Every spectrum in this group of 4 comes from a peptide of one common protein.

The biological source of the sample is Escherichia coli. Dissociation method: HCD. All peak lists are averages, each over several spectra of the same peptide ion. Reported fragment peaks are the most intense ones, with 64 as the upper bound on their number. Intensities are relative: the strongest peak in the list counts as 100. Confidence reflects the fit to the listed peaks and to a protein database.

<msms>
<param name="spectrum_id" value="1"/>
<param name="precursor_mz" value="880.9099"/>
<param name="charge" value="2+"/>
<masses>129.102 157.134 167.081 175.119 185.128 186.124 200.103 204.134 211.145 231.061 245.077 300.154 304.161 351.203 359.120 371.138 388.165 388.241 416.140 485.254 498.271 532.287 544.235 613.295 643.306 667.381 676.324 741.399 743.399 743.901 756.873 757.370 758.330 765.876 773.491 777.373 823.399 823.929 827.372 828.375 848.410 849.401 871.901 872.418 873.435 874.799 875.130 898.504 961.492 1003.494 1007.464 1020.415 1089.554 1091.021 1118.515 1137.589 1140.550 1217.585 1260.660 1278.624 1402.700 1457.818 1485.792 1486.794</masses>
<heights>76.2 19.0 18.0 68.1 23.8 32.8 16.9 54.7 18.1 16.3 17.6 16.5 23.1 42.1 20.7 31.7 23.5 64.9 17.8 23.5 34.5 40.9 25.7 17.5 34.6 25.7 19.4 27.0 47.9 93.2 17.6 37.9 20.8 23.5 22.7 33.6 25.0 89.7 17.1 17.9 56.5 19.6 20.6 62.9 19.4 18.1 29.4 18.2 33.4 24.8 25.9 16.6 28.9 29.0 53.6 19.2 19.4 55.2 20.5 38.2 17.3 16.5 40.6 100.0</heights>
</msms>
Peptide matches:
#1 N[Deamidated]DQGKVDFDKDFFGK, probability 99%
Peaks accounted for:
| m/z | ion |
|---|---|
| 129.10 | y1-H2O |
| 186.12 | y2-H2O |
| 204.13 | y2 |
| 231.06 | b2 |
| 351.20 | y3 |
| 359.12 | b3 |
| 416.14 | b4 |
| 498.27 | y4 |
| 544.24 | b5 |
| 613.30 | y5 |
| 643.31 | b6 |
| 741.40 | y6 |
| 756.87 | y13-H2O^2 |
| 757.37 | y13-NH3^2 |
| 758.33 | b7 |
| 765.88 | y13^2 |
| 823.40 | y14^2 |
| 871.90 | p-H2O^2 |
| 1003.49 | y8 |
| 1020.42 | b9 |
| 1118.52 | y9 |
| 1217.59 | y10 |
| 1402.70 | y12 |

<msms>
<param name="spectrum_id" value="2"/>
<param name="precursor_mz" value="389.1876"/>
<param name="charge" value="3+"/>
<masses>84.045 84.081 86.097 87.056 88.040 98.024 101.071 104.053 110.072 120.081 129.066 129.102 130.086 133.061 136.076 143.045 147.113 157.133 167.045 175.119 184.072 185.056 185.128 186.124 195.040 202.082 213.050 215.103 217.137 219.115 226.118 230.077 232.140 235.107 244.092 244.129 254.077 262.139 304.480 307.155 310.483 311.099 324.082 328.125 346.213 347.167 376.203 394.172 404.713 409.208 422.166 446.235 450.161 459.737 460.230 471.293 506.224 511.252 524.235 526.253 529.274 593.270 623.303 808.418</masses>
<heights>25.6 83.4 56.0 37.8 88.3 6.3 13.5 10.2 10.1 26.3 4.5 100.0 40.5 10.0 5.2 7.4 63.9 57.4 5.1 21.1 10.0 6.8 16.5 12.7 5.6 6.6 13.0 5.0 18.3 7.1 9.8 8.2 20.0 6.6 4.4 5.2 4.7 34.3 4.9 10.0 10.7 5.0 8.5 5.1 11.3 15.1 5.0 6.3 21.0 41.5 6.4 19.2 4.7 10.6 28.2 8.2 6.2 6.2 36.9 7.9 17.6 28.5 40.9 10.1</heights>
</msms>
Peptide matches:
#1 NDQGKVDFDK, probability 99%
Peaks accounted for:
| m/z | ion |
|---|---|
| 84.05 | immonium Q-NH3 |
| 84.08 | immonium K-NH3 |
| 87.06 | a1 |
| 88.04 | immonium D |
| 101.07 | immonium Q |
| 120.08 | immonium F |
| 129.10 | y1-H2O |
| 130.09 | y1-NH3 |
| 147.11 | y1 |
| 202.08 | a2 |
| 213.05 | b2-NH3 |
| 230.08 | b2 |
| 244.13 | y2-H2O |
| 262.14 | y2 |
| 376.20 | y6^2 |
| 404.71 | y7^2 |
| 409.21 | y3 |
| 459.74 | y8-H2O^2 |
| 460.23 | y8-NH3^2 |
| 506.22 | y4-H2O |
| 524.24 | y4 |
| 526.25 | y9^2 |
| 623.30 | y5 |
| 808.42 | y7 |

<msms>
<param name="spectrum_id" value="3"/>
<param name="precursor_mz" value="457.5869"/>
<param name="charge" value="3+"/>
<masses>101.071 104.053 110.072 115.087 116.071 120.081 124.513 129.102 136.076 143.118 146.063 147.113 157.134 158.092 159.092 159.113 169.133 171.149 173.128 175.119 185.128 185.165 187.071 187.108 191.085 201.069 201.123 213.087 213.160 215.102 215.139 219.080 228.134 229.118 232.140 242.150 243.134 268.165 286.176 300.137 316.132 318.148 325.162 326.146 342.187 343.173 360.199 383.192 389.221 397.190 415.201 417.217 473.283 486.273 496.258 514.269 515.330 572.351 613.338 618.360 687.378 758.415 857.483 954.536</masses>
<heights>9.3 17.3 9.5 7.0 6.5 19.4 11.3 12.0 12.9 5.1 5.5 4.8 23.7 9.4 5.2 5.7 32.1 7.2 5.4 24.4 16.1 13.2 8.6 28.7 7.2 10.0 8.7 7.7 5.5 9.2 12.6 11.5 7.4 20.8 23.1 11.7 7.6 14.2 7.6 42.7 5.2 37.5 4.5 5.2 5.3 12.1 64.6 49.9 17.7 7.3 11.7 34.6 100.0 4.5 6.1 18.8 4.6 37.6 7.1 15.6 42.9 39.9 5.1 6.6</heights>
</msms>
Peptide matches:
#1 MSVVPVADVLQGR, probability 99%
Peaks accounted for:
| m/z | ion |
|---|---|
| 101.07 | immonium Q |
| 104.05 | immonium M |
| 158.09 | y1-NH3 |
| 159.11 | int SV-CO |
| 175.12 | y1 |
| 185.17 | int VL-CO |
| 187.07 | int AD |
| 187.11 | int SV |
| 191.09 | a2 |
| 201.07 | b2-H2O |
| 213.16 | int VL |
| 215.10 | int DV |
| 219.08 | b2 |
| 232.14 | y2 |
| 242.15 | int LQ |
| 268.17 | int PVA |
| 286.18 | int SVV |
| 300.14 | b3-H2O |
| 318.15 | b3 |
| 342.19 | y3-H2O |
| 343.17 | y3-NH3 |
| 360.20 | y3 |
| 383.19 | int PVAD |
| 389.22 | a4 |
| 417.22 | b4 |
| 473.28 | y4 |
| 486.27 | a5 |
| 496.26 | b5-H2O |
| 514.27 | b5 |
| 572.35 | y5 |
| 613.34 | b6 |
| 687.38 | y6 |
| 758.42 | y7 |
| 857.48 | y8 |
| 954.54 | y9 |

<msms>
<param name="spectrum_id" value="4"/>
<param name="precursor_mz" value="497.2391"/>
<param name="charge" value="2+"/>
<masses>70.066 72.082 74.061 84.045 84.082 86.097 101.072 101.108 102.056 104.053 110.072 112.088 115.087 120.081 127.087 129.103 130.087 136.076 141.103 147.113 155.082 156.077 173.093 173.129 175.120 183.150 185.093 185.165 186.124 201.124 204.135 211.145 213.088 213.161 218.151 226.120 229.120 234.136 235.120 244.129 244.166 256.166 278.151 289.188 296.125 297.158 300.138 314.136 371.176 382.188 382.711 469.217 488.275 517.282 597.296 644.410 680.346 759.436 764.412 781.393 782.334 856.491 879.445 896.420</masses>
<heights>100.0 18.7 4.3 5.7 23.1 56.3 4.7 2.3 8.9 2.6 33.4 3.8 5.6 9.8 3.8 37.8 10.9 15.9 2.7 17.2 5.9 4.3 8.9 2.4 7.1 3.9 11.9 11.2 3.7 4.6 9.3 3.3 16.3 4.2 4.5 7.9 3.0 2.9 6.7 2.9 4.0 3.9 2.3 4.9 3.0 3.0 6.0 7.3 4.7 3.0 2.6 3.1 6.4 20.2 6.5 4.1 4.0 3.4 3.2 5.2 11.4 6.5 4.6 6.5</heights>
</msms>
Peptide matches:
#1 PDTYPMAAK, probability 99%
Peaks accounted for:
| m/z | ion |
|---|---|
| 70.07 | immonium P |
| 74.06 | immonium T |
| 84.08 | immonium K-NH3 |
| 101.11 | immonium K |
| 104.05 | immonium M |
| 129.10 | y1-H2O |
| 130.09 | y1-NH3 |
| 136.08 | immonium Y |
| 147.11 | y1 |
| 185.09 | a2 |
| 201.12 | y2-NH3 |
| 213.09 | b2 |
| 218.15 | y2 |
| 289.19 | y3 |
| 296.13 | b3-H2O |
| 300.14 | int PMA |
| 314.14 | b3 |
| 371.18 | int PMAA |
| 517.28 | y5 |
| 680.35 | y6 |
| 781.39 | y7 |
| 896.42 | y8 |

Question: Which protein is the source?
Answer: Asparagine--tRNA ligase (asnS, P0A8M0).

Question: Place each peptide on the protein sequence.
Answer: MSVVPVADVLQGR (1-13), PDTYPMAAK (106-114), NDQGKVDFDK (190-199), NDQGKVDFDKDFFGK (190-204).

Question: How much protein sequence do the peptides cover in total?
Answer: covered=37; length=466 residues; coverage=8%